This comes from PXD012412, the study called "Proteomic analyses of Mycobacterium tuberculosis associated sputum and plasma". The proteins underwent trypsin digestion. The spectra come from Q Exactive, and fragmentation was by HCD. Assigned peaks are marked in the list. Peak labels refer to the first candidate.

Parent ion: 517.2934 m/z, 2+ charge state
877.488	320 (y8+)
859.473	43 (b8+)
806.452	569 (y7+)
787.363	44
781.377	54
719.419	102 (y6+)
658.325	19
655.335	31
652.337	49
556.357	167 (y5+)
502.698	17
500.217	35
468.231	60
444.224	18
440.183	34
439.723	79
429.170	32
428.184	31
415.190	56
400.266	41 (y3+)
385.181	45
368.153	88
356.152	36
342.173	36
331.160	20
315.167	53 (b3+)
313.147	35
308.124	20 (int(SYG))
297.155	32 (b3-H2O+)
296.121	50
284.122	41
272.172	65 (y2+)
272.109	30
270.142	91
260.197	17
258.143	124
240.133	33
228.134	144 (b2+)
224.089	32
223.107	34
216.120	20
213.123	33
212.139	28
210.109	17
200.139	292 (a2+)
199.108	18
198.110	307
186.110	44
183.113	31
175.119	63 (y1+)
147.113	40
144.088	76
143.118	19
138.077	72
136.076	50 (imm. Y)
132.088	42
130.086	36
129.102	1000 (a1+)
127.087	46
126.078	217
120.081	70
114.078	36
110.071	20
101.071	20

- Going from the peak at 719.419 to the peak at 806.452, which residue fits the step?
  That is a gap of 87.033, so it matches serine (S) (residue mass 87.032).

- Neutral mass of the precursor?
  1032.572 Da; that is (m/z − 1.00728) times 2.

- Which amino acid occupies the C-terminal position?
  Arginine (R).

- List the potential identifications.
  1) [Carbamidomethyl]-VASYGVKPR - fairly confident

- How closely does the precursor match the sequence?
  Since the calculated m/z is 517.2931, the error works out to +0.6 ppm.

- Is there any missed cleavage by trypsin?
  No, none.

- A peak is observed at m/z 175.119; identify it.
  The peak at m/z 175.119 comes from y1+, that is, the last residue (R), charge 1+.